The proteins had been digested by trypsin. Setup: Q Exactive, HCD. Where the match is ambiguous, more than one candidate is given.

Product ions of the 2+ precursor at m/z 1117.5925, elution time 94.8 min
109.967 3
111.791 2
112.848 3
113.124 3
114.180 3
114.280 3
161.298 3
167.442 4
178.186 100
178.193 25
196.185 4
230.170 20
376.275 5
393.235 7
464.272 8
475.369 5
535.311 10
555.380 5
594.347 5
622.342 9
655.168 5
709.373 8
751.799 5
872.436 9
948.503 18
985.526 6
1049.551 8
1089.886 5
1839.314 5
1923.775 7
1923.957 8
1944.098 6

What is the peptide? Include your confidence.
{"(+229.16)-YAASSYLSLTPEQW(+31.99)K(+229.16)": "fairly high"}

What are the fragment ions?
tag ion at 230.170, y1 at 376.275, b1 at 393.235, b2 at 464.272, b3 at 535.311, y2 at 594.347, b4 at 622.342, b5 at 709.373, b6 at 872.436, y5 at 948.503, b7 at 985.526, y6 at 1049.551

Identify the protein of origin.
Immunoglobulin lambda-1 light chain (P0DOX8), residues 176 to 190 (not unique: other genes encoding it, 6).

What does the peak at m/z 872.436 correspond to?
mz=872.436; ion=b6; description=the first 6 residues (YAASSY), charge 1+

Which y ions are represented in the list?
y1, y2, y5 and y6.

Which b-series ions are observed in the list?
b1, b2, b3, b4, b5, b6 and b7.